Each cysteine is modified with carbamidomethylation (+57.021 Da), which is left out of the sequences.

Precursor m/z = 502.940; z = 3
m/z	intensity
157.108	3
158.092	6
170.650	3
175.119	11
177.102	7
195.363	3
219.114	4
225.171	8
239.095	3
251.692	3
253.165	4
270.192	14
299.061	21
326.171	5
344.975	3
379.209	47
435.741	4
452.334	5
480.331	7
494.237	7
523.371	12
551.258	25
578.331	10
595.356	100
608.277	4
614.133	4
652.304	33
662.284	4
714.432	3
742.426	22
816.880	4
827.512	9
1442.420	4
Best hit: RLPLDFLTGDGFR
Match confidence: 99%
Elemental formula: C69H107N19O19; Intensity explained: 75%; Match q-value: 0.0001; From protein: N-alpha-acetyltransferase 15, NatA auxiliary subunit (MMYC01_200900, A0A175WEY3); Organism: Madurella mycetomatis; Measured neutral mass: 1505.798 Da; Stretches of unproven order: R1-L2, P3-L4, G11-F12
Interpreted peaks:
y1: 175.12
y3: 379.21
y4: 494.24
y5: 551.26
y6: 652.30
b2: 270.19
b4: 480.33
b5: 595.36
b6: 742.43
y1-H2O: 157.11
y1-NH3: 158.09
b2-NH3: 253.17
b5-NH3: 578.33
a4: 452.33
a6: 714.43
PLD internal: 326.17

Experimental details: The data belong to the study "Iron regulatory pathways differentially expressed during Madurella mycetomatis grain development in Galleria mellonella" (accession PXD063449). Material from Madurella mycetomatis was analysed. The sample: strain: MM55; material: mycelia; treatment: iron limitation; time: 7 days; medium: iron-deplete yeast nitrogen base with glucose and glutamine, pH 6.5; extract: SDS lysate, FASP tryptic digest. Peptides were generated by digestion with trypsin. The measurements used Q Exactive as the mass spectrometer and HCD for fragmentation.